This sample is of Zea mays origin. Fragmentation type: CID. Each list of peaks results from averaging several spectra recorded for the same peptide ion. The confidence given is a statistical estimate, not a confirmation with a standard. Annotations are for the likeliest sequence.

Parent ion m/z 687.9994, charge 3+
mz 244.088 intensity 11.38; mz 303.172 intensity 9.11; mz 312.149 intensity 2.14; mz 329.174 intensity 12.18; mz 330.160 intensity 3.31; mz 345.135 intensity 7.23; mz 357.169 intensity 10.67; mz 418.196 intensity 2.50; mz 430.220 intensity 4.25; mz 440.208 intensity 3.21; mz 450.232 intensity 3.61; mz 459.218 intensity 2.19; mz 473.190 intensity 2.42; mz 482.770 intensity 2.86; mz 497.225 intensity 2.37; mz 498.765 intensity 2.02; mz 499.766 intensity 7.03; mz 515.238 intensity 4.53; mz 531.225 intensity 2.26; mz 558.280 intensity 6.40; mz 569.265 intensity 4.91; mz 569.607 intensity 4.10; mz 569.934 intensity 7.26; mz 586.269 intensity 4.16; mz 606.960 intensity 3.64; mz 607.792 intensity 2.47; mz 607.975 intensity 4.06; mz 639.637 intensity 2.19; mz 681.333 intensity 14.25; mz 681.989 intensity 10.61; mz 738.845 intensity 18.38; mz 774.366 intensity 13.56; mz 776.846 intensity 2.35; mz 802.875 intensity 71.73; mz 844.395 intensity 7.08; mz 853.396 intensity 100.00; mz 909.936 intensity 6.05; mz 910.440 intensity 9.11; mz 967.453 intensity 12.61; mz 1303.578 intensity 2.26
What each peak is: {"853.396": "y15^2", "802.875": "y14^2", "738.845": "y12^2", "681.333": "y11^2", "774.366": "y13^2", "967.453": "y17^2", "329.174": "a4", "244.088": "b3", "357.169": "b4", "681.989": "p-H2O^3", "303.172": "y2", "910.440": "y16^2 isotope", "345.135": "TGAD internal", "844.395": "y15-H2O^2", "499.766": "y8^2", "558.280": "a7", "909.936": "y16^2", "515.238": "b6", "586.269": "b7", "606.960": "y16^3", "450.232": "y7^2", "330.160": "DIT internal", "440.208": "b5-H2O", "418.196": "y3", "607.792": "y10^2", "497.225": "b6-H2O", "312.149": "DVP internal"}
Ranking:
- GADITGADFTDVPLRDDQR [very high, 99%]